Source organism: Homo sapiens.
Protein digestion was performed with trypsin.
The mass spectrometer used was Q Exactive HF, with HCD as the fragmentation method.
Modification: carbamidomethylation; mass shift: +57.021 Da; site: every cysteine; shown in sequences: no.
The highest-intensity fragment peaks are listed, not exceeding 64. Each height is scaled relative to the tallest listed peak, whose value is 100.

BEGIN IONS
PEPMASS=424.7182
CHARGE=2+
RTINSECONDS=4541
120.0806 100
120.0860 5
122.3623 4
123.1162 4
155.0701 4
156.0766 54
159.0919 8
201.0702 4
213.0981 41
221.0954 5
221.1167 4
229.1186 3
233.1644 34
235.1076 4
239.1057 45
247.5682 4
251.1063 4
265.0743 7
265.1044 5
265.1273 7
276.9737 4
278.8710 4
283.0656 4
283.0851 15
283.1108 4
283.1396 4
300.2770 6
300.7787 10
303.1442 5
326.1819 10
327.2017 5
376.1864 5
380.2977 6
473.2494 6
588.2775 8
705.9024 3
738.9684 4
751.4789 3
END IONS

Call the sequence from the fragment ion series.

Given a precursor m/z of 424.7182 and a charge of 2+, the neutral mass equals 847.422 Da.

y series, C-terminal residue first, counted from water plus a proton (19.018):
y1 156.0766: +137.0588 = H
y2 213.0981: +57.0215 = G
y3 326.1819: +113.0838 = L/I
y4 473.2494: +147.0675 = F
y5 588.2775: +115.0281 = D
Spacing between the final y ion and MH+: 260.15 = a gap that may be F + L/I (this step gives no order)

Partial sequence: {260.15}DFLGH. I and L are not distinguished.

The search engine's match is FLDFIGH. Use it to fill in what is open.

260.15: FL, 260.152 by calculation
Calculated mass 847.423 Da; observed 847.422 Da.

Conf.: firm
What each peak is:
  120.0806 immonium F
  156.0766 y1
  213.0981 y2
  233.1644 a2
  326.1819 y3
  588.2775 y5
  473.2494 y4
  376.1864 b3
  229.1186 int. LD